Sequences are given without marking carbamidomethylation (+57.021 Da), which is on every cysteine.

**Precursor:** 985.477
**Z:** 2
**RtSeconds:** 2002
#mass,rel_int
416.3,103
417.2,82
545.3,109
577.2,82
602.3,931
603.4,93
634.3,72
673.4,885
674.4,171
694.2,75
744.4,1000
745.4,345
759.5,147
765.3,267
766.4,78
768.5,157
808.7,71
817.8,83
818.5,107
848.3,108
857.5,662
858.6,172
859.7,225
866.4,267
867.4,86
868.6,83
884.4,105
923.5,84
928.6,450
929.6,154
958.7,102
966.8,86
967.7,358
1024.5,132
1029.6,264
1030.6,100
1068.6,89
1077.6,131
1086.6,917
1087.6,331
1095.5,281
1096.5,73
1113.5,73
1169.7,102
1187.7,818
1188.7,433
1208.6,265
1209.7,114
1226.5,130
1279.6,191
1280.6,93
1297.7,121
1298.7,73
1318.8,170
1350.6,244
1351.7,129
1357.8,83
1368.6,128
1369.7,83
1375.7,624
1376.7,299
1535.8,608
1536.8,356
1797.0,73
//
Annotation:
416.3	y3
545.3	y4
602.3	y5
673.4	y6
744.4	y7
857.5	y8
928.6	y9
1029.6	y10
1086.6	y11
1187.7	y12
1318.8	y13
1375.7	y14
1535.8	y15
768.5	y15^2+
868.6	y17^2+
884.4	b8
1113.5	b11
1226.5	b12
1297.7	b13
1368.6	b14
1068.6	y11-H2O
1169.7	y12-H2O
1357.8	y14-H2O
759.5	y15-H2O^2+
577.2	b5-H2O
634.3	b6-H2O
765.3	b7-H2O
866.4	b8-H2O
1024.5	b10-H2O
1095.5	b11-H2O
1208.6	b12-H2O
1279.6	b13-H2O
1350.6	b14-H2O
603.4	y5 13C
674.4	y6 13C
745.4	y7 13C
766.4	b7-H2O 13C
858.6	y8 13C
867.4	b8-H2O 13C
929.6	y9 13C
1030.6	y10 13C
1087.6	y11 13C
1188.7	y12 13C
1209.7	b12-H2O 13C
1280.6	b13-H2O 13C
1298.7	b13 13C
1351.7	b14-H2O 13C
1369.7	b14 13C
1376.7	y14 13C
1536.8	y15 13C
Proposed sequence: YATVCGMTGTALAAGEQLR (secure)
PTMs: only the fixed ones
Elemental formula: C82H136N24O28S2
Calculated monoisotopic mass: 1968.9397 Da
Explained intensity: 89%
Bond coverage: 14 of 18
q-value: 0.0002
From protein: Protein translocase subunit SecA 2 (secA2, P9WGP3)
Location: 407-425
Organism: Mycobacterium tuberculosis

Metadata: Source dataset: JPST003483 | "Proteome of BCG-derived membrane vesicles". This one is from Mycobacterium tuberculosis variant bovis BCG. Conditions of this sample: strain: BCG; material: membrane vesicles; extract: SDS-PAGE in-gel tryptic digest. The peptides come from proteins digested with trypsin. Recorded on LTQ Orbitrap Velos Pro. The fragment scans are low resolution (about ±0.5 m/z).